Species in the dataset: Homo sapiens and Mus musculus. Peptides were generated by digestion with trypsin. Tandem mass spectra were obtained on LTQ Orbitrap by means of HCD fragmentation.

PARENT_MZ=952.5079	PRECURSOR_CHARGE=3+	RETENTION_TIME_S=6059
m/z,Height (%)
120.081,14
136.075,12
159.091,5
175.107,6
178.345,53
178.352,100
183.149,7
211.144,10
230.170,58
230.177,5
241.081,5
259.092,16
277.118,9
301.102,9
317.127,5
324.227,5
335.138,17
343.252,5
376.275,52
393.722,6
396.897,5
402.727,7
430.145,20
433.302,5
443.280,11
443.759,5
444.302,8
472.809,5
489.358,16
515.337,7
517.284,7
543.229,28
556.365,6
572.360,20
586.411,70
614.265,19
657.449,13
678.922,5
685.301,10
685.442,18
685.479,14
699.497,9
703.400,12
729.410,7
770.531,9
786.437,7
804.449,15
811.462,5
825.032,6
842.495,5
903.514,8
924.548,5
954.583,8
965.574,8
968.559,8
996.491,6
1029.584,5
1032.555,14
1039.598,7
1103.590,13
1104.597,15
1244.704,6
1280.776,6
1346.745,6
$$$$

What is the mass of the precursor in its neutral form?
2854.502 Da, i.e. (m/z − 1.00728) × 3.

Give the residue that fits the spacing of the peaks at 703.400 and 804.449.
They sit 101.049 apart, and that matches threonine (T) (residue mass 101.048).

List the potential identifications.
(tmt)-VNLM(ox)TVEALEEGDYFEAIPLK(tmt) (99%)

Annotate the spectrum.
376.275 [y1], 489.358 [y2], 586.411 [y3], 699.497 [y4], 770.531 [y5], 443.280 [b2], 556.365 [b3], 703.400 [b4], 804.449 [b5], 903.514 [b6], 1032.555 [b7], 1103.590 [b8], 786.437 [b5-H2O], 968.559 [b7-CH4SO], 1039.598 [b8-CH4SO], 324.227 [IPL internal], 120.081 [imm. F], 136.075 [imm. Y], 230.170 [intact tag], 1104.597 [b8 isotope]

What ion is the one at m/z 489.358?
m/z 489.358, ion y2, the last 2 residues (LK), charge 1+.

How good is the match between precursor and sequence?
Calculated m/z 952.5099 implies an error of -2.1 ppm.

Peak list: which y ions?
y1, y2, y3, y4 and y5.

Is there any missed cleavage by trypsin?
No, none.